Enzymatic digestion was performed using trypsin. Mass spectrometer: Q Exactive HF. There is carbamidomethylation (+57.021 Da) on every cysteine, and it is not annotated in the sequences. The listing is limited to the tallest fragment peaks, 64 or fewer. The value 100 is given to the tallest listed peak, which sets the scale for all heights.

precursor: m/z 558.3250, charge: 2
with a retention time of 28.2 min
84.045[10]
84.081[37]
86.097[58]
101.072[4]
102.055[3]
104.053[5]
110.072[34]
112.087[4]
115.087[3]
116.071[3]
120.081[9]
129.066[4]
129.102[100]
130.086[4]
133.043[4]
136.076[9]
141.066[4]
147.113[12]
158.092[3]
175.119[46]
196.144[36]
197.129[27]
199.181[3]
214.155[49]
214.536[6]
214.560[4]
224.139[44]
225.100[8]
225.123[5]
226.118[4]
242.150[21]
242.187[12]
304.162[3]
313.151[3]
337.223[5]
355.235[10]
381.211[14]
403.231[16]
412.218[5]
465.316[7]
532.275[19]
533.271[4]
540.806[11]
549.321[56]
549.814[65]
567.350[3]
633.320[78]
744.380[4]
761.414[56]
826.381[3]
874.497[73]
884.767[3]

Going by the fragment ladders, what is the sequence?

The precursor m/z of 558.3250 at charge 2+ translates to a neutral mass of 1114.635 Da.

With water plus a proton (19.018) as the starting point, the y ladder from the C-terminus reads:
y1 175.119: +156.101 = R
y2 304.162: +129.043 = E
y3 403.231: +99.069 = V
y4 532.275: +129.044 = E
y5 633.320: +101.045 = T
y6 761.414: +128.094 = K
y7 874.497: +113.083 = L/I
Last y ion to whole peptide (MH+): 241.15 = maybe L/I + Q; order not shown

In the b series, reading runs from the N-terminus and begins at a proton (1.007):
b2 242.150: +241.143 = maybe L/I + Q; order not shown
b3 355.235: +113.085 = L/I

Reading, N- to C-terminus: {241.143}LKTEVER (unresolved stretches are given as masses). I and L are not distinguished.

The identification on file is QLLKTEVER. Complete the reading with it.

QL accounts for the 241.143 gap (calc. 241.143).
Whole peptide: calculated 1114.635 Da, measured 1114.635.

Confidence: confident
Identified fragments: 84.045 -> imm E-H2O, 84.081 -> imm K-NH3, 86.097 -> imm L/I, 101.072 -> a1, 102.055 -> imm E, 112.087 -> imm R-NH3, 158.092 -> y1-NH3, 175.119 -> y1, 214.155 -> a2, 224.139 -> b2-H2O, 225.123 -> b2-NH3, 242.150 -> b2, 242.187 -> int. LK, 304.162 -> y2, 337.223 -> b3-H2O, 355.235 -> b3, 381.211 -> y6^2, 403.231 -> y3, 465.316 -> b4-H2O, 532.275 -> y4, 549.321 -> precursor-H2O^2, 549.814 -> precursor-NH3^2, 567.350 -> b5-NH3, 633.320 -> y5, 761.414 -> y6, 874.497 -> y7